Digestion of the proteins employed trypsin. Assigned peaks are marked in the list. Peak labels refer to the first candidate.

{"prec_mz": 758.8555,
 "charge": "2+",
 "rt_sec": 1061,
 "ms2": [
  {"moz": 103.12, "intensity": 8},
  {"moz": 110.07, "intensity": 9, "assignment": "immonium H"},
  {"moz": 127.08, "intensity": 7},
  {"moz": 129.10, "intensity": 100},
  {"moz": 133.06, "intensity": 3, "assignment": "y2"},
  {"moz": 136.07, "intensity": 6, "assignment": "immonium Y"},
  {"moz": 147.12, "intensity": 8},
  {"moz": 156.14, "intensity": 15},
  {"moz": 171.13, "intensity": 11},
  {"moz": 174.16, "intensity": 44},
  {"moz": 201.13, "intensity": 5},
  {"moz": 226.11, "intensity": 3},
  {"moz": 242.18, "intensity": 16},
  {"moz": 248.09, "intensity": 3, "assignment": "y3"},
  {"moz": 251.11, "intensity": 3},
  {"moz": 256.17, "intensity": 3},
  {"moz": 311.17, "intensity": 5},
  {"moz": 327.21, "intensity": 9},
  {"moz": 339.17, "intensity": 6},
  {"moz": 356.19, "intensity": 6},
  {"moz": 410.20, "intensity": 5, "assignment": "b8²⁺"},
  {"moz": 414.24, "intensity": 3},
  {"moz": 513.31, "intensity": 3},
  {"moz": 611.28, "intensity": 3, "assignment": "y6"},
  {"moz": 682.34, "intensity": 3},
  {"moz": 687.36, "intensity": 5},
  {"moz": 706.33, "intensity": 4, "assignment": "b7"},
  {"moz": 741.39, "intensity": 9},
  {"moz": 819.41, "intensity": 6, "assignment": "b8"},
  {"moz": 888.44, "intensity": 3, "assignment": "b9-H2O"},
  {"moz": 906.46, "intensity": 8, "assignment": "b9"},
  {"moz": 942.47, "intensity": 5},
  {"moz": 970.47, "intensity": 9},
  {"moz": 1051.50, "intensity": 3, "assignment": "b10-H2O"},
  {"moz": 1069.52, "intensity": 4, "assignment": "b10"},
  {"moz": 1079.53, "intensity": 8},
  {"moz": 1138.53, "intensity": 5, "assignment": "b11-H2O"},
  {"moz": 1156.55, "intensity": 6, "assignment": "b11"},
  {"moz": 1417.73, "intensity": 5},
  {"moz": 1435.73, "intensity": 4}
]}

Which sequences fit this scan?
GPSQAQHISYSLDGG
Estimated confidence: 0.99

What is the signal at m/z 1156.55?
m/z 1156.55 is labelled b11, which refers to the first 11 residues (GPSQAQHISYS), charge 1+.

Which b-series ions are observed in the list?
b7, b8, b9, b10 and b11.

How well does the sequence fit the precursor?
Taking 758.8550 as the calculated m/z, the error equals +0.7 ppm.

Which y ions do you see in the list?
y2, y3 and y6.